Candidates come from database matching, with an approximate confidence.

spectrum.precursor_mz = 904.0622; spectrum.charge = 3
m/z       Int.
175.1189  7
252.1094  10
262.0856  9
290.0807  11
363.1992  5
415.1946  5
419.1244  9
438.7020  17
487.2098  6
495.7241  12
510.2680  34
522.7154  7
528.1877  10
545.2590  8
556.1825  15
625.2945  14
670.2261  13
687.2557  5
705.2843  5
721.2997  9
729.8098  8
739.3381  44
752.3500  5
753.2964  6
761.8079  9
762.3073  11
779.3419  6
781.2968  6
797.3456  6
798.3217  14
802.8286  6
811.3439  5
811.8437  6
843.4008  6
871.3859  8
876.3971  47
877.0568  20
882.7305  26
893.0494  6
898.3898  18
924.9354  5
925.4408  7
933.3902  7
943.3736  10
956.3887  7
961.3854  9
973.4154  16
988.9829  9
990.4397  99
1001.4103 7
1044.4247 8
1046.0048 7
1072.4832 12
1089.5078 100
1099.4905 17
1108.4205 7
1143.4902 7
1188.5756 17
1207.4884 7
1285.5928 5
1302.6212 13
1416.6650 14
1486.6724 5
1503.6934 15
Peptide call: C[Carbamidomethyl]EEHNKYM[Oxidation]VSNNVVNHNDFTSR [almost certain]
Modifications: carbamidomethylation on C1 and oxidation on M8 | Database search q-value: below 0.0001 | Protein: Allergen V5/Tpx-1 family protein (Fjoh_4541, A5FB75) | Protein positions: 60-81 | Organism: Flavobacterium johnsoniae
Explained peaks: 175.1189 y1, 363.1992 y3, 510.2680 y4, 625.2945 y5, 739.3381 y6, 876.3971 y7, 438.7020 y7²⁺, 990.4397 y8, 495.7241 y8²⁺, 1089.5078 y9, 545.2590 y9²⁺, 1188.5756 y10, 1302.6212 y11, 1416.6650 y12, 1503.6934 y13, 752.3500 y13²⁺, 290.0807 b2, 419.1244 b3, 556.1825 b4, 670.2261 b5, 798.3217 b6, 961.3854 b7, 1108.4205 b8, 1207.4884 b9, 761.8079 b12²⁺, 811.3439 b13²⁺, 973.4154 y8-NH3, 487.2098 y8-NH3²⁺, 1072.4832 y9-NH3, 1285.5928 y11-NH3, 1486.6724 y13-NH3, 781.2968 b6-NH3, 943.3736 b7-H2O, 1044.4247 b8-CH4SO, 1143.4902 b9-CH4SO, 753.2964 b12-NH3²⁺, 802.8286 b13-NH3²⁺, 262.0856 a2, 528.1877 a4, 933.3902 a7, 882.7305 p-CH4SO³⁺, 898.3898 p-NH3³⁺, 252.1094 internal-HN, 415.1946 internal-VSNN, 762.3073 b12²⁺ isotope, 811.8437 b13²⁺ isotope

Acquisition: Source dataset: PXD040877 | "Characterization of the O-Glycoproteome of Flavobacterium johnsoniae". Sampled organism(s): Flavobacterium johnsoniae UW101. Sample details: strain: UW101; extract: SDS-PAGE gel bands, trypsin digest. Peptides were produced with trypsin as the protease. What were the spectra measured on? Orbitrap Fusion Lumos.